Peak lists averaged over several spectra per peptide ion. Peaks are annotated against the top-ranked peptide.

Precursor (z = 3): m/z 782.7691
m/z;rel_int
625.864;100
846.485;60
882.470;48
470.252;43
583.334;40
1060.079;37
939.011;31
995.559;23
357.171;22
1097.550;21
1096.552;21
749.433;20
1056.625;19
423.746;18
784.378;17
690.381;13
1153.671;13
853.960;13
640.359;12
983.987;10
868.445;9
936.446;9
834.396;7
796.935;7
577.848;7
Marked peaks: y6 = 749.433, y7 +P = 846.485, y7 2+ = 423.746, y9 +PL = 1056.625, y10 +P = 1153.671, y11 2+ +P = 625.864, y12 2+ +E = 690.381, y14 2+ +NV = 796.935, y15 2+ +N = 853.960, y16 2+ +G = 882.470, y17 2+ +I = 939.011, y18 2+ +L = 995.559, y19 2+ +E = 1060.079, b3 +NLE = 357.171, b4 +L = 470.252, b5 +I = 583.334, b6 +G = 640.359, b8 +NN = 868.445, b10 +VE = 1096.552, b10 isotope = 1097.550
ID: NLELIGNNVEPPPLPPLIHNR - 99%
Mods: none
Monoisotopic mass: 2345.2856 Da
Explained intensity: 92%

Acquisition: This one is from Zea mays. Ions fragmented via CID.